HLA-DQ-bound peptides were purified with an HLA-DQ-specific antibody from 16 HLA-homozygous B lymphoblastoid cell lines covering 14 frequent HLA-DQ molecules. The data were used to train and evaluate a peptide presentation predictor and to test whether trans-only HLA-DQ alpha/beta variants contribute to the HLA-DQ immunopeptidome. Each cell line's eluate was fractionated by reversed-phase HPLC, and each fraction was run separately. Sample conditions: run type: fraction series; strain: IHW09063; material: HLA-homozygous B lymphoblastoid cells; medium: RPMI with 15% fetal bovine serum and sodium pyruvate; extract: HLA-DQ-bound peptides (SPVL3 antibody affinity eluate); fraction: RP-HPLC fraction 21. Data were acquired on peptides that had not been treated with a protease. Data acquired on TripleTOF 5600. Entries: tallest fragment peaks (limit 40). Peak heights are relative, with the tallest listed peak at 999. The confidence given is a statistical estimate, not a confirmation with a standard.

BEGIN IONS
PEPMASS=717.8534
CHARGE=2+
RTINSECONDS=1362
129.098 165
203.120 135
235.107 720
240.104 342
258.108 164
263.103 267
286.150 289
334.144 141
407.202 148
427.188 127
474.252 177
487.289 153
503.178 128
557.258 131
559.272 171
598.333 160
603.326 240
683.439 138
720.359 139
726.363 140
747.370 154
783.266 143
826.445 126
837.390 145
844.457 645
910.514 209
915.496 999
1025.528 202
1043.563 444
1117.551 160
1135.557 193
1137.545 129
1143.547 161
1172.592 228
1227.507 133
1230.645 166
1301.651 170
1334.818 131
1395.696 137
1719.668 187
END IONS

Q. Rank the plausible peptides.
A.
- DFEQAQLERIAD (confidence 99%)

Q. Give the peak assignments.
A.
m/z 235.107: a2
m/z 240.104: internal EQ-H2O
m/z 258.108: internal EQ
m/z 263.103: b2
m/z 286.150: internal ER
m/z 503.178: b4-NH3
m/z 559.272: b9++
m/z 603.326: y5
m/z 826.445: y7-H2O
m/z 844.457: y7
m/z 915.496: y8
m/z 1025.528: y9-H2O
m/z 1043.563: y9
m/z 1117.551: b9
m/z 1172.592: y10
m/z 1230.645: b10
m/z 1301.651: b11